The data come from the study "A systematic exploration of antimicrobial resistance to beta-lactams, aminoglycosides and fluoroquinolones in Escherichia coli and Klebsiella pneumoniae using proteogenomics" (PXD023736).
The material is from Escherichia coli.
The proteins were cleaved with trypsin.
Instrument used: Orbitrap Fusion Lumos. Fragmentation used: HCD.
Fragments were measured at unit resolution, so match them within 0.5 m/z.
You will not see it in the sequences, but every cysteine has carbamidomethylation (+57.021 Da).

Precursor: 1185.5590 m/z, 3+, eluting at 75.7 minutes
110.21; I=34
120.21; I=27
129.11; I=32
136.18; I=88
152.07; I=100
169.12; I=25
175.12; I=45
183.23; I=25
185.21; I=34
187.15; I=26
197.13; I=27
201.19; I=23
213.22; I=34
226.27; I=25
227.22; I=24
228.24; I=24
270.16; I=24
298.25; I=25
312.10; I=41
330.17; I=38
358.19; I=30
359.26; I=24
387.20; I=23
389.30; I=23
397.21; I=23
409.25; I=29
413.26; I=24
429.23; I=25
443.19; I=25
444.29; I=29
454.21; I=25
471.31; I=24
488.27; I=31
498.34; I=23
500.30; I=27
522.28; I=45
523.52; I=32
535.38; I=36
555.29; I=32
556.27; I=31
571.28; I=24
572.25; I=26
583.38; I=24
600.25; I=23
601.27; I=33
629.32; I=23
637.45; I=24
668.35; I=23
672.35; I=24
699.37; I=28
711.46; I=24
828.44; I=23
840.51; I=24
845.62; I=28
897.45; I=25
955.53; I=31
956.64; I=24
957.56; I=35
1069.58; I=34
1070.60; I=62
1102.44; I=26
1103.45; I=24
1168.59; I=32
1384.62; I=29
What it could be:
1. ENRPGYPAIAISDVSHISCVGNDFGFNDIFSR	90%
PTMs: only the fixed ones | Molecular formula: C156H232N44O50S | Precursor mass error: -3.7 ppm | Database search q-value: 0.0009 | Protein's organism: Escherichia coli | Residues whose order the peaks leave open: E1-A8, I9-A10, I11-D13, V14-D23, G25-N27, F30-S31
Assignments:
| m/z | ion |
|---|---|
| 136.18 | immonium Y |
| 175.12 | y1 |
| 522.28 | y4 |
| 535.38 | b10^2 |
| 110.21 | immonium H |
| 1069.58 | b10 |
| 955.53 | y8 |
| 1384.62 | b13 |
| 409.25 | y3 |
| 845.62 | b16-H2O^2 |
| 699.37 | b6-H2O |
| 120.21 | immonium F |
| 1102.44 | y9 |
| 443.19 | b8^2 |
| 637.45 | y5 |